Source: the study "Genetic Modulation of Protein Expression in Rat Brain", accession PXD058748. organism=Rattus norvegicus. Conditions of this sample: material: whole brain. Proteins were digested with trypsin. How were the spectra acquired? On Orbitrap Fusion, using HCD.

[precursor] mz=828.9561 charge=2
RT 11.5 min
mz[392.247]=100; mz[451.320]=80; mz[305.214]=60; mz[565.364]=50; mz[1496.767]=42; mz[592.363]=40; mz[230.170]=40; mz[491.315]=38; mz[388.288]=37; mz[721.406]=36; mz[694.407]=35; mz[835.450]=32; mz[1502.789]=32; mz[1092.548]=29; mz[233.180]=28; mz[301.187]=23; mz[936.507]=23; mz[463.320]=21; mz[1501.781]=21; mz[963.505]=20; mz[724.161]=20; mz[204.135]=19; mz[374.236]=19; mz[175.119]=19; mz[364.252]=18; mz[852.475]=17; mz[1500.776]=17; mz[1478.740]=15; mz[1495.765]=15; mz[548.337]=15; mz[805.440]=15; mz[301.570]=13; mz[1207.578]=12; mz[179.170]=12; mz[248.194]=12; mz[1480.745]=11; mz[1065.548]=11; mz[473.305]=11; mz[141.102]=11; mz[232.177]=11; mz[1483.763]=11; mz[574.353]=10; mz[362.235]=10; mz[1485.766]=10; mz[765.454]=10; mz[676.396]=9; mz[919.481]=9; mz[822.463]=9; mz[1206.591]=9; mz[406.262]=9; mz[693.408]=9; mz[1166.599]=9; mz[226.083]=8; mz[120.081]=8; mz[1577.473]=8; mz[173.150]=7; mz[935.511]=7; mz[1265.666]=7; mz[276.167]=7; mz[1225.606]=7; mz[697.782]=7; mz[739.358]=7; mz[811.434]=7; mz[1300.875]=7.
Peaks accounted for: [(305.214, "intact tag"), (364.252, "a1"), (392.247, "b1"), (451.320, "y1"), (463.320, "a2"), (473.305, "b2-18"), (491.315, "b2"), (548.337, "y2-17"), (565.364, "y2"), (574.353, "b3-18"), (592.363, "b3"), (676.396, "y3-18"), (693.408, "a4"), (694.407, "y3"), (721.406, "b4"), (805.440, "y4-17"), (822.463, "y4"), (835.450, "b5"), (919.481, "y5-17"), (935.511, "a6"), (936.507, "y5"), (963.505, "b6"), (1065.548, "y6"), (1092.548, "b7"), (1166.599, "y7"), (1206.591, "b8"), (1265.666, "y8")]
Rank 1: [+304.2071]-SVTENQENK[+304.2071]
Est. probability: 99%
Modifications: a TMTpro tag on the N-terminus and a TMTpro tag on K9
Chemical formula: C57[13C]14H119N15[15N]4O25
Error: +0.1 ppm
Intensity explained: 56%
Bonds covered: 8 of 8
Source protein: Mediator of RNA polymerase II transcription subunit 17 (Med17, D4ABU0)
Precursor neutral mass: 1655.898 Da
Stretches of unproven order: none